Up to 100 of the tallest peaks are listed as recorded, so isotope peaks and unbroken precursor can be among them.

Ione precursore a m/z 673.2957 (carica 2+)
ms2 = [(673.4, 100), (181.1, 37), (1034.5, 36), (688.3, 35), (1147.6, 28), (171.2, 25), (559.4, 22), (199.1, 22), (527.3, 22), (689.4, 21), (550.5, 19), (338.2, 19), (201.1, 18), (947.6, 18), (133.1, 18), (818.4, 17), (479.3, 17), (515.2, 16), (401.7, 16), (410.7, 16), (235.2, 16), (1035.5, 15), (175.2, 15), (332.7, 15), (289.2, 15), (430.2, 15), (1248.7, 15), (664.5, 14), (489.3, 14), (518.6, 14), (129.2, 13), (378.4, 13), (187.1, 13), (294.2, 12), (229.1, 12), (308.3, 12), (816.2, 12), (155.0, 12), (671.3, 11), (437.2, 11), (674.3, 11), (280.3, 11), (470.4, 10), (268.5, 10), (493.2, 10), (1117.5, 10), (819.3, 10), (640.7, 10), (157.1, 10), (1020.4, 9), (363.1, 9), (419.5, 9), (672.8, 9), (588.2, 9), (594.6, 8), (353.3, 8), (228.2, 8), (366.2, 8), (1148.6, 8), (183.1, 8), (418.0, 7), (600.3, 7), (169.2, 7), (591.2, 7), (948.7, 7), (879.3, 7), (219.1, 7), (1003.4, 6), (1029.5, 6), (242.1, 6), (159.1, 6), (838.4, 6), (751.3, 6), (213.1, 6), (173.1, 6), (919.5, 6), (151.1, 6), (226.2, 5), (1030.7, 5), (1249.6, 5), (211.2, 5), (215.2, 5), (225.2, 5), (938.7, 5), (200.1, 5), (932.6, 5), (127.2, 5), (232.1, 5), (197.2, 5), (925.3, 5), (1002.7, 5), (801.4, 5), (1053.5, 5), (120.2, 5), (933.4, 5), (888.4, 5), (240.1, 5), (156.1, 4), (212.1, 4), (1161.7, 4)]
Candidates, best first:
* IDPGM(ox)GAPHSSFN (confidence 99%)
Modifications: oxidation on M5; Formula: C57H84N16O20S; Monoisotopic mass: 1344.5769 Da; Share of listed intensity explained: 16%; Bond coverage: 7 of 12; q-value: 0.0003; Source protein: Formamidase (MSMEI_4264, I7FH52); Location: 406-418
Marked peaks:
120.2 → imm(F)
133.1 → y1+
201.1 → a2+
211.2 → b2-H2O+
229.1 → b2+
280.3 → y2+
437.2 → y4-NH3+
559.4 → y11++
591.2 → y5+
664.5 → prec-H2O++
688.3 → y6+
816.2 → y8+
1003.4 → y10-NH3+
1020.4 → y10+
1117.5 → y11+

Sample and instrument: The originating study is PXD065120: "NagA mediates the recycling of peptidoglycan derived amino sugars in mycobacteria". The sample analysed here came from Mycolicibacterium smegmatis. The sample: material: whole cells; medium: Middlebrook 7H9; time: mid-exponential phase (OD600 0.8); genotype: nagA deletion mutant. Proteins were proteolysed with trypsin. Instrument = Orbitrap Fusion. The fragment scans are low resolution (about ±0.5 m/z).